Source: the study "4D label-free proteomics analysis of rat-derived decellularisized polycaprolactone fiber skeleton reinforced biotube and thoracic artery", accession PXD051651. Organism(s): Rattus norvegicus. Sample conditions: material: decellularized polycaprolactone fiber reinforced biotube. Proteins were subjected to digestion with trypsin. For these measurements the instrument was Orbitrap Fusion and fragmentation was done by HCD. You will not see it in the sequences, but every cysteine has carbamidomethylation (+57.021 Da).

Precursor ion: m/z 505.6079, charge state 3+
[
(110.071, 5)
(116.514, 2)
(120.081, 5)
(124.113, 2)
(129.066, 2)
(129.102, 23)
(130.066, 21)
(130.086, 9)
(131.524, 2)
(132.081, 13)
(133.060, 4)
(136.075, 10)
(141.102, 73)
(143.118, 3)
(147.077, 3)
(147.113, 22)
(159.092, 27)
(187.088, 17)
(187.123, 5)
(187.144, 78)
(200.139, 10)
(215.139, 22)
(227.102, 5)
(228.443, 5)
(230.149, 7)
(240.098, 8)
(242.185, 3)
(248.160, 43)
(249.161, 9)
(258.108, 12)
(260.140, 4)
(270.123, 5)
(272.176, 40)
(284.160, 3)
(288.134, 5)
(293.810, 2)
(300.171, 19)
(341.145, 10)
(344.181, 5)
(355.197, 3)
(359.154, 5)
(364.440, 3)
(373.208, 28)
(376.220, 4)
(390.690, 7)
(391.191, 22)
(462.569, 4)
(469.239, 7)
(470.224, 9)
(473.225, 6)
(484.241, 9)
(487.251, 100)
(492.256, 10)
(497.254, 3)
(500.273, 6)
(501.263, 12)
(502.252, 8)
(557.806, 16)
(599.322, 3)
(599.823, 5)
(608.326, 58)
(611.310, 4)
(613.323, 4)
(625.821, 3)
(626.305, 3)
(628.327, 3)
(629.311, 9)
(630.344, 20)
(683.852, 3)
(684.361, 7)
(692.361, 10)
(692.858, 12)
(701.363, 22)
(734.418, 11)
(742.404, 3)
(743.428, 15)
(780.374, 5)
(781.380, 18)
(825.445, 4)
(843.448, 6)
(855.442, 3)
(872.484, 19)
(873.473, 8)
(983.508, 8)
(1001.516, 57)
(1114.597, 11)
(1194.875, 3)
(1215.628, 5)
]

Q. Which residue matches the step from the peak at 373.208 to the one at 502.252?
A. The difference is 129.044, which corresponds to glutamate (E), residue mass 129.043.

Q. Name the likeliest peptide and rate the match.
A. LWTIEELKEPEK
Probability: 99%
Alternative assignments: -

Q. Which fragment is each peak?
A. 187.14 -> int. TI-CO, 608.33 -> y10 2+, 1001.52 -> y8, 272.18 -> a2, 373.21 -> y3, 159.09 -> W immonium, 129.10 -> y1-H2O, 147.11 -> y1, 215.14 -> int. TI, 701.36 -> y11 2+, 130.07 -> y2-NH3 2+, 630.34 -> y5, 872.48 -> y7, 300.17 -> b2, 557.81 -> y9 2+, 743.43 -> y6, 501.26 -> y8 2+, 692.86 -> y11-NH3 2+, 1114.60 -> y9, 492.26 -> y8-H2O 2+, 692.36 -> y11-H2O 2+, 130.09 -> y1-NH3, 484.24 -> y4-H2O, 502.25 -> y4, 983.51 -> y8-H2O, 500.27 -> int. EELK, 473.23 -> int. TIEE, 270.12 -> int. WT-H2O, 288.13 -> int. WT, 344.18 -> int. TIE, 227.10 -> int. EP, 1215.63 -> y10, 599.82 -> y10-NH3 2+, 613.32 -> y5-NH3, 260.14 -> int. WT-CO, 599.32 -> y10-H2O 2+, 242.19 -> int. LK, 855.44 -> y7-NH3, 355.20 -> y3-H2O

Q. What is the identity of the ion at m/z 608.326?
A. m/z 608.326, ion y10 2+, the last 10 residues (TIEELKEPEK), charge 2+.

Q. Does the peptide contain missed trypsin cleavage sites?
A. Yes, 1: after K8.

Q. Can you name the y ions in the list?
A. y1, y3, y4, y5, y6, y7, y8, y9, y10 and y11.

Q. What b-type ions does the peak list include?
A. b2.